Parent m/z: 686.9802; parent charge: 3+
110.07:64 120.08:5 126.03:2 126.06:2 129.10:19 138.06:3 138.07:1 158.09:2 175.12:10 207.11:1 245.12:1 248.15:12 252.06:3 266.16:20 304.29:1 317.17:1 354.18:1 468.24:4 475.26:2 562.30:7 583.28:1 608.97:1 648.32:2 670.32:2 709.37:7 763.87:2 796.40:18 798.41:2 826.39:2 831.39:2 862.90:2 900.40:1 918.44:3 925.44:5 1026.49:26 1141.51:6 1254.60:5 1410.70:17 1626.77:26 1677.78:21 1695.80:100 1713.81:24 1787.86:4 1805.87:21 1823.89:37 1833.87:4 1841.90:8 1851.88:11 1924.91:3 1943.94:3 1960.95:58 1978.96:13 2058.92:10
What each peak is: 110.07 immonium H, 120.08 immonium F, 158.09 y1-NH3, 175.12 y1, 245.12 y2-NH3, 248.15 b2-H2O, 266.16 b2, 354.18 b6-H3PO4^2, 468.24 b8-H3PO4^2, 475.26 y4, 562.30 y5, 583.28 b10-H3PO4^2, 709.37 y6, 796.40 y7, 900.40 b7-H2O, 925.44 y8, 1026.49 y9, 1141.51 y10, 1254.60 y11, 1410.70 y12, 1626.77 y14, 1695.80 y15-H3PO4, 1823.89 y16-H3PO4, 2058.92 p
Candidates, best first: {"HKS(+79.97)TDRLDTESFSNVSR": "70%", "HKST(+79.97)DRLDTESFSNVSR": "30%"}
The fragments leave the site open.
Protein match: Tight junction protein ZO-1-like (A0A913X555)

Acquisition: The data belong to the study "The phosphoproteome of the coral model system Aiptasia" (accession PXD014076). Origin (species): Exaiptasia diaphana. Phosphoproteomics of the sea anemone Aiptasia comparing aposymbiotic (symbiont-free) and symbiotic anemones. The sample: material: whole anemones; extract: TiO2 phosphopeptide enrichment after high pH fractionation. Digested with trypsin. Fragment m/z values are singly charged equivalents where a charge could be assigned, and as recorded otherwise.